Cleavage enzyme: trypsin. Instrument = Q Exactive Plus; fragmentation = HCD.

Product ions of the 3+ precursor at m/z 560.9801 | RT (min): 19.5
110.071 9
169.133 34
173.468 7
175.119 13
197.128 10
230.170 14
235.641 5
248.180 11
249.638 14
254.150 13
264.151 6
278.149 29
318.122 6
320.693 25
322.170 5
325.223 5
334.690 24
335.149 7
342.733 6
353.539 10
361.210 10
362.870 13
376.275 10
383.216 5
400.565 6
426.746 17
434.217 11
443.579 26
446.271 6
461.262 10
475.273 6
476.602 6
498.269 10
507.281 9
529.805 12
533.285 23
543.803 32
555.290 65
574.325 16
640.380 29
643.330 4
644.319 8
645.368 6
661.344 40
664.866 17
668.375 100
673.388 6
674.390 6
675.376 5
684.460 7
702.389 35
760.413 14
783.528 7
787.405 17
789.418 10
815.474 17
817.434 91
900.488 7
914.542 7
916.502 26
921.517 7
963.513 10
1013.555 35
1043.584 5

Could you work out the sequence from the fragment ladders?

The precursor sits at m/z 560.9801 with charge 3+, so the neutral mass is 1679.918 Da.

The y-ion series, read from the C-terminus, with a start of 19.018 (water plus a proton):
y1 175.119: +156.101 = R
y2 335.149: +160.030 = C(+57.02)
y3 434.217: +99.068 = V
y4 533.285: +99.068 = V
y5 661.344: +128.059 = Q
y6 760.413: +99.069 = V
y7 817.434: +57.021 = G
y8 916.502: +99.068 = V
y9 1013.555: +97.053 = P
Last y ion to MH+: 667.37 = a stretch that the mass alone does not identify

From a start of one proton (1.007), the b ions read from the N-terminal end:
b1 361.210: +360.203 = M with the terminal +229.16
b2 498.269: +137.059 = H
b3 555.290: +57.021 = G
b4 668.375: +113.085 = L/I
b ion 921.517: +253.142 = a gap, perhaps P + R

The matched peptide reads [TMT6plex]-MHGLPVGVQVVC[Carbamidomethyl]R and has a calculated mass of 1679.917 Da. Telling L from I takes more than these masses.

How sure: confident
Ions assigned: 175.119 [y1+], 335.149 [y2+], 434.217 [y3+], 533.285 [y4+], 661.344 [y5+], 760.413 [y6+], 817.434 [y7+], 916.502 [y8+], 1013.555 [y9+], 507.281 [y9++], 361.210 [b1+], 498.269 [b2+], 249.638 [b2++], 555.290 [b3+], 278.149 [b3++], 668.375 [b4+], 334.690 [b4++], 383.216 [b5++], 921.517 [b7+], 461.262 [b7++], 318.122 [y2-NH3+], 644.319 [y5-NH3+], 640.380 [a4+], 169.133 [PV-CO internal], 197.128 [PV internal], 254.150 [PVG internal], 110.071 [H immonium], 230.170 [tag ion]